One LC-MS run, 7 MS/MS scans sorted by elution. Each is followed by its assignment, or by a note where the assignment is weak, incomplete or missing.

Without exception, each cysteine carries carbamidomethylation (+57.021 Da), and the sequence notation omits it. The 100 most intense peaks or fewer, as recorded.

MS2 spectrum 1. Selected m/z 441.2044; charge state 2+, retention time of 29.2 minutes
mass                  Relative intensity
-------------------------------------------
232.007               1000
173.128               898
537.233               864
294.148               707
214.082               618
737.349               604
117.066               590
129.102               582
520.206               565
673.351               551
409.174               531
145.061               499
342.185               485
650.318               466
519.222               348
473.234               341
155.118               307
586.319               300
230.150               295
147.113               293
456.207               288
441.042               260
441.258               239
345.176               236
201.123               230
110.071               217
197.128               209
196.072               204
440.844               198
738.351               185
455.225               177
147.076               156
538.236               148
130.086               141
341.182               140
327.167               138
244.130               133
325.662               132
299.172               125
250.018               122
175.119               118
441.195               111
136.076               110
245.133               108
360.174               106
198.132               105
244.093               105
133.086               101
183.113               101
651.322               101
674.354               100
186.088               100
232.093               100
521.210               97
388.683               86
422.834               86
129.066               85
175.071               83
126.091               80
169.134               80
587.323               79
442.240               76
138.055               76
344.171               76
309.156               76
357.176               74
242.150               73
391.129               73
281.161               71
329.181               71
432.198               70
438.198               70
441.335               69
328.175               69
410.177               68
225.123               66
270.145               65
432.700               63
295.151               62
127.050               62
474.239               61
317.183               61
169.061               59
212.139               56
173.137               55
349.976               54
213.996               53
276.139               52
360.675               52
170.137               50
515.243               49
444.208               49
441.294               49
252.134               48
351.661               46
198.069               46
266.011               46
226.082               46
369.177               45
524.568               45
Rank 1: GSSLQDM(+15.99)K
Probability correct: 0.99
Other contenders: none
Matched intensity: 67%
Source protein: Uncharacterized protein (LOC100306653, C6T0B5)
Matched peaks: y1+ 147.113 | y2+ 294.148 | y3+ 409.174 | y4+ 537.233 | y5+ 650.318 | y5++ 325.662 | y6+ 737.349 | y6++ 369.177 | b2+ 145.061 | b3+ 232.093 | b4+ 345.176 | b5+ 473.234 | y1-H2O+ 129.102 | y1-NH3+ 130.086 | y2-CH4SO+ 230.150 | y2-H2O+ 276.139 | y4-H2O+ 519.222 | y4-NH3+ 520.206 | y5-CH4SO+ 586.319 | y6-CH4SO+ 673.351 | y6-H2O++ 360.174 | b2-H2O+ 127.050 | b3-H2O+ 214.082 | b4-H2O+ 327.167 | b5-H2O+ 455.225 | b5-NH3+ 456.207 | a2+ 117.066 | a4+ 317.183 | p-H2O++ 432.198 | internal-SS-CO 147.076 | internal-SL-CO 173.128 | internal-SS 175.071 | internal-SL-H2O 183.113 | internal-SL 201.123 | internal-LQ 242.150 | internal-QD 244.093 | internal-SLQ 329.181 | internal-LQD 357.176 | internal-QDM(+15.99) 391.129 | internal-SLQD 444.208 | y2+ iso1 295.151 | y6-H2O++ iso1 360.675 | y3+ iso1 410.177 | p-H2O++ iso1 432.700 | b5+ iso1 474.239 | y4-NH3+ iso1 521.210 | y4+ iso1 538.236 | y5-CH4SO+ iso1 587.323 | y5+ iso1 651.322 | y6-CH4SO+ iso1 674.354 | y6+ iso1 738.351

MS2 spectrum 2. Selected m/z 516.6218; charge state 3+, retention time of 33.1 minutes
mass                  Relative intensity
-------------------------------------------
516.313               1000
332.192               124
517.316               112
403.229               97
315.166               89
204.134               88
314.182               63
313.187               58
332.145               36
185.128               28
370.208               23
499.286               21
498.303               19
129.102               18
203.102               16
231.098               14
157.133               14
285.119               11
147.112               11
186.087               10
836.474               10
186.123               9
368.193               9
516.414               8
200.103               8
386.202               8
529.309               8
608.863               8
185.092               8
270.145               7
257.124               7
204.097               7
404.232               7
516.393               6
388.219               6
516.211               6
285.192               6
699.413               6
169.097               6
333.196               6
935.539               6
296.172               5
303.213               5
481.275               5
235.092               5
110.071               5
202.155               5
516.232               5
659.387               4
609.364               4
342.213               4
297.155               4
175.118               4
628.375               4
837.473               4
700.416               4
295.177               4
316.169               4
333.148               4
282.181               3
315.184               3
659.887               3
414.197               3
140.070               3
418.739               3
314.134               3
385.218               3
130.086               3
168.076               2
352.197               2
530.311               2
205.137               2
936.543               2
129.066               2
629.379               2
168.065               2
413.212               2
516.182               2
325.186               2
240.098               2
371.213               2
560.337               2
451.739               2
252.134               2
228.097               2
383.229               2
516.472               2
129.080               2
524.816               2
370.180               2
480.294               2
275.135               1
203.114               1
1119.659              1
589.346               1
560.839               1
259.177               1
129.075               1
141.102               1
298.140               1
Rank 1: TETPAIVHAVPEKR
Probability correct: 0.90
Other contenders: none
Matched intensity: 8%
Matched peaks: y1+ 175.118 | y2+ 303.213 | y4+ 529.309 | y5+ 628.375 | y6+ 699.413 | y7+ 836.474 | y7++ 418.739 | y8+ 935.539 | y9++ 524.816 | y10+ 1119.659 | y10++ 560.337 | y11++ 608.863 | y12++ 659.387 | b2+ 231.098 | b3+ 332.145 | b3-H2O+ 314.134 | b9-H2O++ 451.739 | a2+ 203.102 | Imm-H 110.071 | b3+ iso1 333.148 | y4+ iso1 530.311 | y10++ iso1 560.839 | y11++ iso1 609.364 | y5+ iso1 629.379 | y12++ iso1 659.887 | y6+ iso1 700.416 | y7+ iso1 837.473 | y8+ iso1 936.543

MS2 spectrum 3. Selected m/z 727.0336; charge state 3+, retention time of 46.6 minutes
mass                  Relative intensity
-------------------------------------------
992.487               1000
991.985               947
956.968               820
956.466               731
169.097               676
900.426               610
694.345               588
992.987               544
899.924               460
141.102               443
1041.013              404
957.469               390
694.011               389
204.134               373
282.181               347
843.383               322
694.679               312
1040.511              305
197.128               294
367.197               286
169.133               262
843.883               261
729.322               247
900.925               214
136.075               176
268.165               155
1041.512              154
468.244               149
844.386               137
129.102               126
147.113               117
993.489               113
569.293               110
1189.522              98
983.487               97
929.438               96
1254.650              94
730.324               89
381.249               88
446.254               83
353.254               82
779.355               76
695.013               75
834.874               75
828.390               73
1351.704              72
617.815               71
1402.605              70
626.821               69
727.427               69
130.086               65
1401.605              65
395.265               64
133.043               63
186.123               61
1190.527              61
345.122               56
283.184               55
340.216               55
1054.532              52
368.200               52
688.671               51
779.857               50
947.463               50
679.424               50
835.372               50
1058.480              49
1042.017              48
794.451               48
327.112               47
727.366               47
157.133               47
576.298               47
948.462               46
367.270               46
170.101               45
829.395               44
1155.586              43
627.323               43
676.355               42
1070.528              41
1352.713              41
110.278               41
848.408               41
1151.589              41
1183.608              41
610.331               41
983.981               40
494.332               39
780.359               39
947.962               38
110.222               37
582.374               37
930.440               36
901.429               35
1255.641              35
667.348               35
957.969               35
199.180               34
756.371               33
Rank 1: VPALIQRPDMETVCTTYGK
Probability correct: 0.99
Other contenders: none
Matched intensity: 91%
Matched peaks: y1+ 147.113 | y2+ 204.134 | y3+ 367.197 | y4+ 468.244 | y5+ 569.293 | y6+ 729.322 | y7+ 828.390 | y8+ 929.438 | y9+ 1058.480 | y10+ 1189.522 | y12+ 1401.605 | y13++ 779.355 | y14++ 843.383 | y15++ 899.924 | y16++ 956.466 | y17++ 991.985 | y18++ 1040.511 | y18+++ 694.011 | b2+ 197.128 | b3+ 268.165 | b4+ 381.249 | b5+ 494.332 | b12+ 1351.704 | b12++ 676.355 | y1-H2O+ 129.102 | y1-NH3+ 130.086 | y2-H2O+ 186.123 | y14-NH3++ 834.874 | y16-H2O++ 947.463 | b12-H2O++ 667.348 | a2+ 169.133 | a4+ 353.254 | internal-PA-CO 141.102 | internal-PA 169.097 | internal-PAL 282.181 | internal-PALI 395.265 | internal-PALIQR 679.424 | Imm-C(cam) 133.043 | Imm-Y 136.075 | internal-PA iso1 170.101 | internal-PAL iso1 283.184 | y3+ iso1 368.200 | y18+++ iso1 694.345 | y18+++ iso2 694.679 | y18+++ iso3 695.013 | y6+ iso1 730.324 | y13++ iso1 779.857 | y13++ iso2 780.359 | y7+ iso1 829.395 | y14-NH3++ iso1 835.372 | y14++ iso1 843.883 | y14++ iso2 844.386 | y15++ iso1 900.426 | y15++ iso2 900.925 | y15++ iso3 901.429 | y8+ iso1 930.440 | y16-H2O++ iso1 947.962 | y16-H2O++ iso2 948.462 | y16++ iso1 956.968 | y16++ iso2 957.469 | y16++ iso3 957.969 | y17++ iso1 992.487 | y17++ iso2 992.987 | y17++ iso3 993.489 | y18++ iso1 1041.013 | y18++ iso2 1041.512 | y18++ iso3 1042.017 | y10+ iso1 1190.527 | b12+ iso1 1352.713 | y12+ iso1 1402.605

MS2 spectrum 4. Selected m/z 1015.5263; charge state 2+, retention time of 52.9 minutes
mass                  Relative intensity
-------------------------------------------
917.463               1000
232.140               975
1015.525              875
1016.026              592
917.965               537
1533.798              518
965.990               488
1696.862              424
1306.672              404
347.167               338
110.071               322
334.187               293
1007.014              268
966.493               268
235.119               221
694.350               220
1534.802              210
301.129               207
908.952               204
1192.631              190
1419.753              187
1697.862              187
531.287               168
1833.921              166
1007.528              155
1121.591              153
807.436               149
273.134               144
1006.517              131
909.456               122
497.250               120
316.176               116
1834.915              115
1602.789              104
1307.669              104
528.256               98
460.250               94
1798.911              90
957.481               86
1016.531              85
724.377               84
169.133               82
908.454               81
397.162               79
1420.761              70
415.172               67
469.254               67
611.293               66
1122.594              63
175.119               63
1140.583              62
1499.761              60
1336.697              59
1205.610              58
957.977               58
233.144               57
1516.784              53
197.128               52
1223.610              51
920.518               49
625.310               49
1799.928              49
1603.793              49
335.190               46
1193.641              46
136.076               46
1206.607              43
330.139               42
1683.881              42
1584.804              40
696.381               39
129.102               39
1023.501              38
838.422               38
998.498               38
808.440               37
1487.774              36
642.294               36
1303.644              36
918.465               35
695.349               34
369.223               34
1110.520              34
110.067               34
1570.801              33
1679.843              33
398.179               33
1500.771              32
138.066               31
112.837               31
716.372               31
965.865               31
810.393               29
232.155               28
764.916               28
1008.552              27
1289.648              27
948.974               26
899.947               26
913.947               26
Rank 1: none found

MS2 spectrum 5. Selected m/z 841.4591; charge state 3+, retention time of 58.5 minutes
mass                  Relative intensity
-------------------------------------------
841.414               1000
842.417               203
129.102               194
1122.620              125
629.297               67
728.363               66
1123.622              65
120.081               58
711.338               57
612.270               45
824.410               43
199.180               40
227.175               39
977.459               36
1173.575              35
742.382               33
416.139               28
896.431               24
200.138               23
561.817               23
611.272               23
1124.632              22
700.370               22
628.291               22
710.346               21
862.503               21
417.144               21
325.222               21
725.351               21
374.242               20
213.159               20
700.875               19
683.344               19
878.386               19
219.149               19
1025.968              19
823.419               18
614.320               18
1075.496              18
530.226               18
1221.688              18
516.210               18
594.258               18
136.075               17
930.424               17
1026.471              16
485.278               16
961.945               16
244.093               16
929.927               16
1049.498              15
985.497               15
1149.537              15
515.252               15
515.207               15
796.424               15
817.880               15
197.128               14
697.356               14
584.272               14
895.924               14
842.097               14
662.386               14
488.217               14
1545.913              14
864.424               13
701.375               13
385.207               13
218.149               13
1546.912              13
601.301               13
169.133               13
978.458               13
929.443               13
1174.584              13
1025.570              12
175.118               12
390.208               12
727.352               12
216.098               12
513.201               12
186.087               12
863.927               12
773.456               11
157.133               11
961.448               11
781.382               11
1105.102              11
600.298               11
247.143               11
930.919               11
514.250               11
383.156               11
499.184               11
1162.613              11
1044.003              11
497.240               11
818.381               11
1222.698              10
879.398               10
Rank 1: AKDTTM(+15.99)VDVPVKVPYSILMSLAK
Probability correct: 0.90
Other contenders: none
Matched intensity: 21%
Source protein: Seed maturation protein PM22 (PM22, Q9XER5)
Matched peaks: y2+ 218.149 | y6+ 662.386 | y8+ 862.503 | y9+ 1025.570 | y10+ 1122.620 | y10++ 561.817 | y11+ 1221.688 | y14+ 1545.913 | y14++ 773.456 | b2+ 200.138 | b8+ 878.386 | b9+ 977.459 | b11+ 1173.575 | y1-H2O+ 129.102 | b6-CH4SO+ 600.298 | Imm-Y 136.075 | b9+ iso1 978.458 | y10+ iso1 1123.622 | y10+ iso2 1124.632 | b11+ iso1 1174.584 | y11+ iso1 1222.698 | y14+ iso1 1546.912

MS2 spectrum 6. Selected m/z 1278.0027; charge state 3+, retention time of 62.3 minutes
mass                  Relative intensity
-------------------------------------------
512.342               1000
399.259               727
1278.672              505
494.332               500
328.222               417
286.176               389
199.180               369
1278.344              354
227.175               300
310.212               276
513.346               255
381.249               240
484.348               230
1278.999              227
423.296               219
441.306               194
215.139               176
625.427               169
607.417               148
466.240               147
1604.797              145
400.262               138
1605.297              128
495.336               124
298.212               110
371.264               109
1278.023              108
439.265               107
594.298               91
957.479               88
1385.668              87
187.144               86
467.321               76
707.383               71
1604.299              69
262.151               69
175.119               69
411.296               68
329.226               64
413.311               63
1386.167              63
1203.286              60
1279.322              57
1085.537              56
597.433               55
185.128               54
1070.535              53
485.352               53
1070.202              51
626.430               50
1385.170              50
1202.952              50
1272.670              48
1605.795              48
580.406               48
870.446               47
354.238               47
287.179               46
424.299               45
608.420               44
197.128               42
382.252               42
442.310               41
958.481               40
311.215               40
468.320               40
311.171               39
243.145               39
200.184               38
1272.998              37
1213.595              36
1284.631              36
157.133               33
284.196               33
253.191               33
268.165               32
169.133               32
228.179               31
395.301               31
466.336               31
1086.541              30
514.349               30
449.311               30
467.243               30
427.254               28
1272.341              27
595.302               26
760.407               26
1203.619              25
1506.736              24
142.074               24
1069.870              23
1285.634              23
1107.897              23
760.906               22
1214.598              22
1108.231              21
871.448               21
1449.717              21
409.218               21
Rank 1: LITLAIPVNKPGRFESFFLSSTEAQQSYLQGFSR
Probability correct: 0.99
Other contenders: none
Matched intensity: 79%
Matched peaks: y1+ 175.119 | y2+ 262.151 | y3+ 409.218 | y4+ 466.240 | y5+ 594.298 | y6+ 707.383 | y7+ 870.446 | y8+ 957.479 | y9+ 1085.537 | y10+ 1213.595 | y11+ 1284.631 | y24++ 1385.170 | y28++ 1604.299 | b2+ 227.175 | b3+ 328.222 | b4+ 441.306 | b5+ 512.342 | b6+ 625.427 | b3-H2O+ 310.212 | b4-H2O+ 423.296 | b5-H2O+ 494.332 | b6-H2O+ 607.417 | a2+ 199.180 | a4+ 413.311 | a5+ 484.348 | a6+ 597.433 | p-NH3+++ 1272.341 | internal-LA-CO 157.133 | internal-PV-CO 169.133 | internal-LA 185.128 | internal-IT-CO 187.144 | internal-PV 197.128 | internal-IT 215.139 | internal-NK 243.145 | internal-TLA-H2O 268.165 | internal-TLA 286.176 | internal-LAI 298.212 | internal-PVN 311.171 | internal-AIPV 381.249 | internal-ITLA 399.259 | internal-PVNK 439.265 | a2+ iso1 200.184 | b2+ iso1 228.179 | internal-TLA iso1 287.179 | b3-H2O+ iso1 311.215 | b3+ iso1 329.226 | internal-AIPV iso1 382.252 | internal-ITLA iso1 400.262 | b4-H2O+ iso1 424.299 | b4+ iso1 442.310 | y4+ iso1 467.243 | a5+ iso1 485.352 | b5-H2O+ iso1 495.336 | b5+ iso1 513.346 | b5+ iso2 514.349 | y5+ iso1 595.302 | b6-H2O+ iso1 608.420 | b6+ iso1 626.430 | y7+ iso1 871.448 | y8+ iso1 958.481 | y9+ iso1 1086.541 | y10+ iso1 1214.598 | p-NH3+++ iso1 1272.670 | p-NH3+++ iso2 1272.998 | y11+ iso1 1285.634 | y24++ iso1 1385.668 | y24++ iso2 1386.167 | y28++ iso1 1604.797 | y28++ iso2 1605.297 | y28++ iso3 1605.795

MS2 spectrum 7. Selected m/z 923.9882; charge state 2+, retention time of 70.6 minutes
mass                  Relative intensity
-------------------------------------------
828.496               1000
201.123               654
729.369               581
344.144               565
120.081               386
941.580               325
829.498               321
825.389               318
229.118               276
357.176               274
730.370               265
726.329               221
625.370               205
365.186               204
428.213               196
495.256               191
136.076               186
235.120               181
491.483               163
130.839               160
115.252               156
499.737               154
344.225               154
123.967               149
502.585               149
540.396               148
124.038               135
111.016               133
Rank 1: DIQAWEYIPLGPFLGK
Probability correct: 0.90
Other contenders: none
Matched intensity: 49%
Matched peaks: y8+ 828.496 | y9+ 941.580 | b2+ 229.118 | b3+ 357.176 | b4+ 428.213 | a2+ 201.123 | internal-PLGPFL 625.370 | Imm-F 120.081 | Imm-Y 136.076 | y8+ iso1 829.498

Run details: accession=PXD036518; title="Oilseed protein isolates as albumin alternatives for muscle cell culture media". Sample details: organism: Glycine max; material: soybean protein isolate; extract: alkaline extraction, acid precipitation, soluble at pH 7.2, ultrafiltration 3 kDa. The proteins underwent trypsin digestion. MS2 spectra: HCD, acquired on Orbitrap Exploris 480.